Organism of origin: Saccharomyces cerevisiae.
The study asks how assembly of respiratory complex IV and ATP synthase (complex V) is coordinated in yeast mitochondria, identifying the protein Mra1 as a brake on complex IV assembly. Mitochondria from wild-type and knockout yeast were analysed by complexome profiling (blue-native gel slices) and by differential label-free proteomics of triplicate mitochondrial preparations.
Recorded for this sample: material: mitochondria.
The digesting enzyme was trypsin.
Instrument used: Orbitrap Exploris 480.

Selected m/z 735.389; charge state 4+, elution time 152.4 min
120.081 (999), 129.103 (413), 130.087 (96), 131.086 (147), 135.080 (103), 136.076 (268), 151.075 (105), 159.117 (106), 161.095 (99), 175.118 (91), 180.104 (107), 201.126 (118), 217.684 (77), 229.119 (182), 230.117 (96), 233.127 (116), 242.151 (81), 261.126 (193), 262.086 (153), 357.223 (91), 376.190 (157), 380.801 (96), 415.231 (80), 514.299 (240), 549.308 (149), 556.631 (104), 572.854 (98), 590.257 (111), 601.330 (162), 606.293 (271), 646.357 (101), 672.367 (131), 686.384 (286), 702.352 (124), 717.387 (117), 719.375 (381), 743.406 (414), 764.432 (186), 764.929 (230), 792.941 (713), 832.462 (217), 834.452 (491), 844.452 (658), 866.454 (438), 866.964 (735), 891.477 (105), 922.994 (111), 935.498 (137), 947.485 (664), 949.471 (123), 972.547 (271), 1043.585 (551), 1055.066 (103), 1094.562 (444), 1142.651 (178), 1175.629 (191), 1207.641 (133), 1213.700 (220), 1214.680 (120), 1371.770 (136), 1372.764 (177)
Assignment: KESNFLIDFLM[Oxidation]GGVSAAVAKTAASPIER [0.99]
Elemental formula: C130H212N34O41S; Matched intensity: 67%; Bonds covered: 20 of 27; Species: Saccharomyces cerevisiae; Order not shown by the fragments: K1-N4, G13-V14, S15-A16, P25-E27
Marked peaks:
immonium F 120.081
y(17)^2 792.941
b(8) 947.485
y(8) 844.452
y(10) 1043.585
b(9) 1094.562
y(18)^2 866.454
y(7) 743.406
b(6) 719.375
y(14)^2 686.384
b(5) 606.293
y(9) 972.547
y(4) 514.299
y(16)^2 iso1 764.929
y(12) 1213.700
b(7) 832.462
int. LM[Oxidation] 261.126
y(16)^2 764.432
int. ID 229.119
y(11) 1142.651
y(14) iso1 1372.764
y(5) 601.330
int. IDF 376.190
int. M[Oxidation]GG 262.086
y(14) 1371.770
b(10) 1207.641
y(6) 672.367
b(6)-NH3 702.352
int. ID-CO 201.126
y(19)^2 922.994
b(4)^2 230.117
y(1) 175.118
int. AAV 242.151